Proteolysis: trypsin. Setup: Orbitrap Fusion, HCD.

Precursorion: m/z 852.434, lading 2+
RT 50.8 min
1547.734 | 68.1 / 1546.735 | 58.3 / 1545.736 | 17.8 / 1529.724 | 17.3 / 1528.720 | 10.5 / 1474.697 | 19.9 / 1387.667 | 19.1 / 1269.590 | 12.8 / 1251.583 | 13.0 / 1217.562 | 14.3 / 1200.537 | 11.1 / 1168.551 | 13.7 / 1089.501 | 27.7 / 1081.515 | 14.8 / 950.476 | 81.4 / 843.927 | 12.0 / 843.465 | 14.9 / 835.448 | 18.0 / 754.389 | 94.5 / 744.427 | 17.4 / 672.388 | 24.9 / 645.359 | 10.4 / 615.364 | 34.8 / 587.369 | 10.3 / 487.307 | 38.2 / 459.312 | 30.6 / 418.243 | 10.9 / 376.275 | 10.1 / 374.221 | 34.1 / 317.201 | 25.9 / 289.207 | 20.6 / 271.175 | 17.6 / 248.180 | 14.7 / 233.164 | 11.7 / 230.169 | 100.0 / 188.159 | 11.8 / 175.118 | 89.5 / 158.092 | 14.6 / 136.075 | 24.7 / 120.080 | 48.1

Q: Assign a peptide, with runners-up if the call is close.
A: (tmt)-SGLQGYDMSTFIR, 0.99

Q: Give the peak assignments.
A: 120.08 -> Imm-F, 136.08 -> Imm-Y, 158.09 -> y1-NH3, 175.12 -> y1, 230.17 -> whole tag, 271.18 -> y2-NH3, 289.21 -> a1, 317.20 -> b1, 374.22 -> b2, 418.24 -> y3-NH3, 459.31 -> a3, 487.31 -> b3, 587.37 -> a4, 615.36 -> b4, 672.39 -> b5, 754.39 -> y6, 835.45 -> b6, 950.48 -> b7, 1081.52 -> b8, 1089.50 -> y9, 1168.55 -> b9, 1200.54 -> y10-NH3, 1217.56 -> y10, 1251.58 -> b10-H2O, 1269.59 -> b10, 1387.67 -> y12

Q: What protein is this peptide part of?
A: Phosphatidylinositol-binding clathrin assembly protein (PICALM, Q13492), residues 113 to 125.

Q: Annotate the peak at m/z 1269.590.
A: Assignment for m/z 1269.590: b10, i.e. the first 10 residues (SGLQGYDMST), charge 1+.

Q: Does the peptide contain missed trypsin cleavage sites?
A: The peptide contains none.

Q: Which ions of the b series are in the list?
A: b1, b2, b3, b4, b5, b6, b7, b8, b9 and b10.